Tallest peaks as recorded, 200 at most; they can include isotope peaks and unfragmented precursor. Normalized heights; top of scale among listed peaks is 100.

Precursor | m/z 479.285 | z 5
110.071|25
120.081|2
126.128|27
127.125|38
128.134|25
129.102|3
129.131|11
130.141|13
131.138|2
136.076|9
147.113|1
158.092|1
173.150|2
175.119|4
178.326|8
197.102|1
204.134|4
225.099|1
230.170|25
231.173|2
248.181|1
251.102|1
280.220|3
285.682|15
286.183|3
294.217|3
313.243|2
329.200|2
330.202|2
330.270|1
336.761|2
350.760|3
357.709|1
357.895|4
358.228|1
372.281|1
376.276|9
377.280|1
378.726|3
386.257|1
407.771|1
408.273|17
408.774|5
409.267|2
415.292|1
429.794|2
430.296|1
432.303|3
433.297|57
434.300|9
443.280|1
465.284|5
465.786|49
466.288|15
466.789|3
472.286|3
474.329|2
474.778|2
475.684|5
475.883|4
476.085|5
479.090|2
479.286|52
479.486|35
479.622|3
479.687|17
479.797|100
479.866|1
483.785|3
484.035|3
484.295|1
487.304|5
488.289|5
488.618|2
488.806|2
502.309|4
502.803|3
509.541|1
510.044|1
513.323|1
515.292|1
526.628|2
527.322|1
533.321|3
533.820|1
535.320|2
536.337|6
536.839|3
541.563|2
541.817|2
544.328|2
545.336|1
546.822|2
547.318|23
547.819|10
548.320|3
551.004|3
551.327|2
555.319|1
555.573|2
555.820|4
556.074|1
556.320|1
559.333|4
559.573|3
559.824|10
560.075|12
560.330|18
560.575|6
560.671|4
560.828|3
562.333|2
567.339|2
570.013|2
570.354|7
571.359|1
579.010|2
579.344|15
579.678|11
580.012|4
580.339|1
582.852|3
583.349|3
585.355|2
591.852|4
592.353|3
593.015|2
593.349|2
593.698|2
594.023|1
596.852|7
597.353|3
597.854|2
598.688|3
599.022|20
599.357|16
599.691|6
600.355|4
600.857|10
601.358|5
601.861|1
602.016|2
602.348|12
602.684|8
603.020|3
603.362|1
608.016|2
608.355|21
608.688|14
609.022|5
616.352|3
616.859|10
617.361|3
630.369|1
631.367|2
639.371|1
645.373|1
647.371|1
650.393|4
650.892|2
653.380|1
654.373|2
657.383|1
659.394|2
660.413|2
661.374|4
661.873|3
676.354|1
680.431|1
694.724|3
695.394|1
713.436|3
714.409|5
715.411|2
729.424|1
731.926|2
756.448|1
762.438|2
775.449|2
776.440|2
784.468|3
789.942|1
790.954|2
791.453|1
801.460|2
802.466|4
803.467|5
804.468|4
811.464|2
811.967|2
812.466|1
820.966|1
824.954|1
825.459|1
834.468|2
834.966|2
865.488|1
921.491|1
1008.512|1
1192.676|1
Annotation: 376.28 = y1 | 433.30 = y2 | 570.35 = y3 | 285.68 = y3 2+ | 657.38 = y4 | 329.20 = y4 2+ | 714.41 = y5 | 357.71 = y5 2+ | 536.34 = y6 2+ | 357.90 = y6 3+ | 600.86 = y7 2+ | 650.39 = y8 2+ | 731.93 = y9 2+ | 488.29 = y9 3+ | 526.63 = y10 3+ | 294.22 = b1 2+ | 350.76 = b2 2+ | 408.27 = b3 2+ | 465.79 = b4 2+ | 547.32 = b5 2+ | 596.85 = b6 2+ | 661.37 = b7 2+ | 579.34 = b9 3+ | 608.36 = b10 3+ | 639.37 = y4-H2O | 591.85 = y7-H2O 2+ | 475.68 = precursor-H2O 5+ | 475.88 = precursor-NH3 5+ | 479.29 = precursor 5+ | 197.10 = int. SH-CO | 225.10 = int. SH | 487.30 = int. EK[TMT6plex] | 544.33 = int. EK[TMT6plex]G | 110.07 = imm H | 136.08 = imm Y | 230.17 = tag ion | 126.13 = reporter | 127.13 = reporter | 128.13 = reporter | 129.13 = reporter | 130.14 = reporter | 131.14 = reporter | 231.17 = tag ion 13C | 286.18 = y3 2+ 13C | 358.23 = y6 3+ 13C | 377.28 = y1 13C | 408.77 = b3 2+ 13C | 434.30 = y2 13C | 466.29 = b4 2+ 13C | 466.79 = b4 2+ 13C2 | 476.09 = precursor-NH3 5+ 13C | 479.49 = precursor 5+ 13C | 479.69 = precursor 5+ 13C2 | 536.84 = y6 2+ 13C | 545.34 = int. EK[TMT6plex]G 13C | 547.82 = b5 2+ 13C | 548.32 = b5 2+ 13C2 | 571.36 = y3 13C | 579.68 = b9 3+ 13C | 580.01 = b9 3+ 13C2 | 592.35 = y7-H2O 2+ 13C | 597.35 = b6 2+ 13C | 597.85 = b6 2+ 13C2 | 601.36 = y7 2+ 13C | 601.86 = y7 2+ 13C2 | 608.69 = b10 3+ 13C | 609.02 = b10 3+ 13C2 | 650.89 = y8 2+ 13C | 661.87 = b7 2+ 13C | 715.41 = y5 13C
What it could be:
  [TMT6plex]-K[TMT6plex]IN[Deamidated]DYVEK[TMT6plex]GSHGK[TMT6plex] [98%]
Modifications: a TMT 6/10/11-plex tag on the N-terminus, a TMT 6/10/11-plex tag on K1, deamidation on N3, a TMT 6/10/11-plex tag on K8 and a TMT 6/10/11-plex tag on K13 | Chemical formula: C96[13C]16H182N22[15N]4O30 | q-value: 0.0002 | Neutral mass: 2391.389 Da | Order taken from the database: none

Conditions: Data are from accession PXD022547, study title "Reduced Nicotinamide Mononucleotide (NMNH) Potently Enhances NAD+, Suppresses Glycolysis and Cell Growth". Species sampled: Homo sapiens. Conditions of this sample: material: cultured cells. enzyme=trypsin. Precursors were fragmented using HCD; instrument: Orbitrap Fusion Lumos.